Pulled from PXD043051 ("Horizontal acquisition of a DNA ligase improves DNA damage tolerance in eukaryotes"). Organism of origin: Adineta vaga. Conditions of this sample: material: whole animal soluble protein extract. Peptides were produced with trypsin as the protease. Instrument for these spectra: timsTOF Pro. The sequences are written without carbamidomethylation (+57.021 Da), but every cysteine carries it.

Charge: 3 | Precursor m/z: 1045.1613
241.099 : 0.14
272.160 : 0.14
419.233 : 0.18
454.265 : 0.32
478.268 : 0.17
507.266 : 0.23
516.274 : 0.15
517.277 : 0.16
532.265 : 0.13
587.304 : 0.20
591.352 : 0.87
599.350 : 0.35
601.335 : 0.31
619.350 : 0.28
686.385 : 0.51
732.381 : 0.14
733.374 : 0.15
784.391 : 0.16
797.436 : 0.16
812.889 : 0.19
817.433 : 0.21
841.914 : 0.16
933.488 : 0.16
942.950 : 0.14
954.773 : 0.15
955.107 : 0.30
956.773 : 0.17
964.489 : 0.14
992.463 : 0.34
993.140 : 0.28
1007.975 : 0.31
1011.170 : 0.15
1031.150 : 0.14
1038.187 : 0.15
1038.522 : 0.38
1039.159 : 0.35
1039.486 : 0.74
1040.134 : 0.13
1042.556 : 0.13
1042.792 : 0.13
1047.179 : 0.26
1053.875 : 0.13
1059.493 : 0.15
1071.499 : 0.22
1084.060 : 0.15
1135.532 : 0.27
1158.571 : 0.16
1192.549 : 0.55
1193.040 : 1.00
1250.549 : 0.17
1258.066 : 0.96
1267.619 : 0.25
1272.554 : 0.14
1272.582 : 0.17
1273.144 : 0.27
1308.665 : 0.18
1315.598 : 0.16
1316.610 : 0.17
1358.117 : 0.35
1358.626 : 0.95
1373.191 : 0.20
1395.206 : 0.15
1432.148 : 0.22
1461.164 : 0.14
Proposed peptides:
1. TGLFSLMNKQQ(deam)DSDEHSLEMHLPYIAK (40%)
2. TGLFSLMNKQ(deam)QDSDEHSLEMHLPYIAK (35%)
3. TGLFSLMN(deam)KQQDSDEHSLEMHLPYIAK (5%)
Observed mass: 3132.462 Da
Ion assignments under the best match: y5 at 591.352, y13++ at 784.391, y14++ at 841.914, y16++ at 942.950, y18++ at 1071.499, y19++ at 1135.532, y20++ at 1192.549, y21++ at 1258.066, y23++ at 1358.117, b3 at 272.160, b4 at 419.233, b6 at 619.350, b6-H2O at 601.335, b7-H2O at 732.381, b18-H2O++ at 1007.975, p-H2O+++ at 1039.159, p-NH3+++ at 1039.486, y23++ isotope at 1358.626